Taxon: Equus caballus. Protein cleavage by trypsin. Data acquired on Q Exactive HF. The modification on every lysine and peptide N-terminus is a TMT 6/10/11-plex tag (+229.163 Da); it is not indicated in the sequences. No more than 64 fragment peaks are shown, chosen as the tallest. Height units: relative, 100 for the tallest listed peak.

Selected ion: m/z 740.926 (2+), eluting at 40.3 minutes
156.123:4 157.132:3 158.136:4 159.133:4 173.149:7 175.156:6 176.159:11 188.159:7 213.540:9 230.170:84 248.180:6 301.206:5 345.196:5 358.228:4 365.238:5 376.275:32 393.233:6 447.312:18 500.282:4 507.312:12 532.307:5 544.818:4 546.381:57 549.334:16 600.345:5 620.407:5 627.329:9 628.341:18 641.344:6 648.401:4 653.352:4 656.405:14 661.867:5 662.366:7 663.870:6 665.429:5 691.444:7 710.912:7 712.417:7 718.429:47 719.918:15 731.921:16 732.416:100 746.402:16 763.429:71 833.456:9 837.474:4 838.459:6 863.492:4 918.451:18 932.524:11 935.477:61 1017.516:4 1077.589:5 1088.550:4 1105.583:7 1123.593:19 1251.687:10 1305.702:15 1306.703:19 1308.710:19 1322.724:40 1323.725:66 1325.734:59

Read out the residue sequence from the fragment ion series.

The precursor ion (m/z 740.926, charge 2+) has a neutral mass of 1479.837 Da.

y series | from C-terminus | start H2O + H+ (19.018):
y1 376.275: +357.257 = K(+229.16)
y2 447.312: +71.037 = A
y3 546.381: +99.069 = V
y5 718.429: +172.048 = possibly D + G
y6 833.456: +115.027 = D
y7 932.524: +99.068 = V
MH+ exceeds the last y ion by 548.32, corresponding to possibly R + Y, after taking off the terminal +229.16

Here is the b series, read from the N-terminus and starting from a proton (1.007):
b1 393.233: +392.226 = Y with the terminal +229.16
b2 549.334: +156.101 = R
b3 648.401: +99.067 = V
b4 763.429: +115.028 = D
b6 935.477: +172.048 = possibly D + G
b8 1105.583: +170.106 = possibly A + V, or G + L/I
Going from the last b ion to the whole peptide (MH+ minus water): 357.25 = K(+229.16)

Reading, N- to C-terminus: YRVD[172.048 Da]VAK (unresolved stretches are given as masses).

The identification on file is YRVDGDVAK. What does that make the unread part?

172.048: GD, 172.048 by calculation
The peptide's calculated mass is 1479.845 Da.

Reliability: 99%
What each peak is:
m/z 732.416: parent-17(2+)
m/z 230.170: tag ion
m/z 763.429: b4
m/z 935.477: b6
m/z 546.381: y3
m/z 718.429: y5
m/z 376.275: y1
m/z 447.312: y2
m/z 918.451: b6-17
m/z 746.402: b4-17
m/z 731.921: parent-18(2+)
m/z 549.334: b2
m/z 932.524: y7
m/z 833.456: y6
m/z 1105.583: b8
m/z 393.233: b1
m/z 532.307: b2-17
m/z 1077.589: a8
m/z 620.407: a3
m/z 365.238: a1
m/z 544.818: y8(2+)
m/z 1017.516: b7-17
m/z 648.401: b3
m/z 1088.550: b8-17